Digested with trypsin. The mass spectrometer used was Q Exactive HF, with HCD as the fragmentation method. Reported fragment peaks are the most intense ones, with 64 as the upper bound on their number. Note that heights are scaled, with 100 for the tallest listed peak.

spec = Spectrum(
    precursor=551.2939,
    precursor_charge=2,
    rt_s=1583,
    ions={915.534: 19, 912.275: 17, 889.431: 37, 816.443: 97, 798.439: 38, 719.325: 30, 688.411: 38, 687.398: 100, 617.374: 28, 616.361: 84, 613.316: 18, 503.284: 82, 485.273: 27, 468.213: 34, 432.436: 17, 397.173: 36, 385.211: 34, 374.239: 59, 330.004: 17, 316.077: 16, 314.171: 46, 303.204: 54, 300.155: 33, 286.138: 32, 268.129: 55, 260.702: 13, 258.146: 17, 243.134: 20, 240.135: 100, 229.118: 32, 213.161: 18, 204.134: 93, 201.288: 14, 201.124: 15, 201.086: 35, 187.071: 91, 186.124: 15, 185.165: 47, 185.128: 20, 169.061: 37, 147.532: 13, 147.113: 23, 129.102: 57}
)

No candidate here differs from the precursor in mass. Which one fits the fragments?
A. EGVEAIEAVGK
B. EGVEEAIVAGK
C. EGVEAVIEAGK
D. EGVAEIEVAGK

Option A. The number of matched b and y ions is 10 for A, 7 for B, 7 for C and 8 for D.

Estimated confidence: 99%
What each peak is: 147.113 -> y1 | 204.134 -> y2 | 303.204 -> y3 | 374.239 -> y4 | 503.284 -> y5 | 616.361 -> y6 | 687.398 -> y7 | 816.443 -> y8 | 187.071 -> b2 | 286.138 -> b3 | 129.102 -> y1-H2O | 186.124 -> y2-H2O | 485.273 -> y5-H2O | 798.439 -> y8-H2O | 169.061 -> b2-H2O | 268.129 -> b3-H2O | 397.173 -> b4-H2O | 468.213 -> b5-H2O | 258.146 -> a3 | 185.128 -> internal AI | 201.086 -> internal EA | 201.124 -> internal VE-CO | 229.118 -> internal VE | 243.134 -> internal IE | 300.155 -> internal VEA | 314.171 -> internal EAI